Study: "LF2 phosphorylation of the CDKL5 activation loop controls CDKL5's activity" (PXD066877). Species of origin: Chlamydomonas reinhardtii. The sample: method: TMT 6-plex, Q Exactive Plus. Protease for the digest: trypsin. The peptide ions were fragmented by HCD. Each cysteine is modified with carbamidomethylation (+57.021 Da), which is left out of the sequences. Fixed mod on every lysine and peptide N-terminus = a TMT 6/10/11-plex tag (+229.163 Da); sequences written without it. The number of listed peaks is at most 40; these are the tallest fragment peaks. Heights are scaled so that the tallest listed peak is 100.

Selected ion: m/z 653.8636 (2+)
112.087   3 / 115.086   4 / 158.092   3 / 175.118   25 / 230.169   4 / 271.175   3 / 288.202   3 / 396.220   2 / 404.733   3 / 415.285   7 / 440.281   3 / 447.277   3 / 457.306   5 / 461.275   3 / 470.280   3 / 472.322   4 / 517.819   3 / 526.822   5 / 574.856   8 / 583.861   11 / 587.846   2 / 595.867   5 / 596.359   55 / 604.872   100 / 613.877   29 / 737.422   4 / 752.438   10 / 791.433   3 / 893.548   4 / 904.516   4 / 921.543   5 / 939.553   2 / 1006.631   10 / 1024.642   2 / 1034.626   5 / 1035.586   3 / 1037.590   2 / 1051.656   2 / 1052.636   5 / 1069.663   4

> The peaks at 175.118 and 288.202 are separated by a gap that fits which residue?
The match is leucine or isoleucine (L/I): gap 113.084, residue mass 113.084.

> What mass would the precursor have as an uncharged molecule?
1305.713 Da, obtained as 2 × (m/z − 1.00728).

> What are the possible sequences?
  ARPNS[Phospho]ALLR, probability 99%

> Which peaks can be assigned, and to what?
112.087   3 [immonium R-NH3] / 115.086   4 [?] / 158.092   3 [y1-NH3] / 175.118   25 [y1] / 230.169   4 [whole tag] / 271.175   3 [y2-NH3] / 288.202   3 [y2] / 396.220   2 [?] / 404.733   3 [b6-H3PO4²⁺] / 415.285   7 [?] / 440.281   3 [b2-NH3] / 447.277   3 [?] / 457.306   5 [b2] / 461.275   3 [b7-H3PO4²⁺] / 470.280   3 [?] / 472.322   4 [y4] / 517.819   3 [b8-H3PO4²⁺] / 526.822   5 [?] / 574.856   8 [?] / 583.861   11 [?] / 587.846   2 [?] / 595.867   5 [?] / 596.359   55 [?] / 604.872   100 [precursor-H3PO4²⁺] / 613.877   29 [?] / 737.422   4 [b5-H3PO4] / 752.438   10 [y7-H3PO4] / 791.433   3 [?] / 893.548   4 [?] / 904.516   4 [?] / 921.543   5 [b7-H3PO4] / 939.553   2 [?] / 1006.631   10 [?] / 1024.642   2 [?] / 1034.626   5 [b8-H3PO4] / 1035.586   3 [?] / 1037.590   2 [?] / 1051.656   2 [?] / 1052.636   5 [?] / 1069.663   4 [?]

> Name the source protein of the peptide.
Flagellar associated protein (CHLRE_16g654150v5, A0A2K3CT22), residues 529 to 537.

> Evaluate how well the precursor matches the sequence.
Error in ppm: +0.4 (calculated m/z 653.8633).

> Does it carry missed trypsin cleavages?
None were missed.

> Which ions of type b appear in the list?
b2.